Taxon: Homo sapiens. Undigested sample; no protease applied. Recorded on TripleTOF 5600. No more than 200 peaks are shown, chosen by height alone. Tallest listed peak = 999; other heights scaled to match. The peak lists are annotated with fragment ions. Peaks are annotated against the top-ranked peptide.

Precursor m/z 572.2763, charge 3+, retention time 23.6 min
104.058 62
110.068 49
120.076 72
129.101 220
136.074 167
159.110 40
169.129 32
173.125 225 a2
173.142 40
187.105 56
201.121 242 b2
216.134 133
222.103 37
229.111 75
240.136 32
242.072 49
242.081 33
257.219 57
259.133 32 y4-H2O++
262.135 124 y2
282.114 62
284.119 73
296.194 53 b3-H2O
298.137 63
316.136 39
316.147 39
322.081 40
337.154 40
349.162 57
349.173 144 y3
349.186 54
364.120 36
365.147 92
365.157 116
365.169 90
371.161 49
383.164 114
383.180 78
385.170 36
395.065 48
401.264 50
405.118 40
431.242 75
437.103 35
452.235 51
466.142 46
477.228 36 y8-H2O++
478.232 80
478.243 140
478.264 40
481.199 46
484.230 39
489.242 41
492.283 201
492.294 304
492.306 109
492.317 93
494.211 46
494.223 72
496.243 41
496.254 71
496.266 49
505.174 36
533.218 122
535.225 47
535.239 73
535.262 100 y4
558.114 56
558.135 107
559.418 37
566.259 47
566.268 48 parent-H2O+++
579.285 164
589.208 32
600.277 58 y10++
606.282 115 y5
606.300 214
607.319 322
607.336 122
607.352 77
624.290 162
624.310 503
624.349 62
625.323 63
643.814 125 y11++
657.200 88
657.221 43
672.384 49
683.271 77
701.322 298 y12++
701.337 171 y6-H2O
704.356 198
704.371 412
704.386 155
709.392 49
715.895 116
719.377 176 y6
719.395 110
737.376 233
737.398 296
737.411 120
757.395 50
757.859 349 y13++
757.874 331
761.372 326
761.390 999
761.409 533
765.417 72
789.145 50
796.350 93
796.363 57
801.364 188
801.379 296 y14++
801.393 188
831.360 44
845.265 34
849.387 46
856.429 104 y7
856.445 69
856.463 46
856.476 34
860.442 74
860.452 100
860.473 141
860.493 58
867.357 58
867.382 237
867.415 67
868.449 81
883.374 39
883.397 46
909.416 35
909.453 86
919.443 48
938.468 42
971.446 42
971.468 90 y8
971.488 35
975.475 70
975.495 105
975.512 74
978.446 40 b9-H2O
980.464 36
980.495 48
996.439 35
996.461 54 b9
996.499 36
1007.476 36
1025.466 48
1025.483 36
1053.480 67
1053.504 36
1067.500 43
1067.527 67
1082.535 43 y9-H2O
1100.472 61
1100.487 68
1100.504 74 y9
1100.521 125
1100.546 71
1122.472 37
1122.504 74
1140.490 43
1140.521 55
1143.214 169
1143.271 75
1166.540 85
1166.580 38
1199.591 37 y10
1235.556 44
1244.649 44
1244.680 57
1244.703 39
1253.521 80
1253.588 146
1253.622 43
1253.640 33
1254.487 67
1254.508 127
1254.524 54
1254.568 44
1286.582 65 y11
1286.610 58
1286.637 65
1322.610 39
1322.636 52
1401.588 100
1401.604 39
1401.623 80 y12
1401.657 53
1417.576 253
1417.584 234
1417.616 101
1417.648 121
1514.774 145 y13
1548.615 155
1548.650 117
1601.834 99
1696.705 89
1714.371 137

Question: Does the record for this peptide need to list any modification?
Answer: No, none.

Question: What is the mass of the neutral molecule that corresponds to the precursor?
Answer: 1713.807 Da, calculated as (m/z − 1.00728) × 3.

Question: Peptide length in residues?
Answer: 15 residues long.

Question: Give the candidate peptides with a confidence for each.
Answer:
1. LSIDSVEDHLAWSKD - 99%

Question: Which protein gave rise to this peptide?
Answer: Peroxiredoxin-6 (PRDX6, P30041), residues 71 to 85.

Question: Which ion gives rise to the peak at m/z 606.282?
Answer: Ion: y5. m/z: 606.282. Corresponds to the last 5 residues (AWSKD), charge 1+.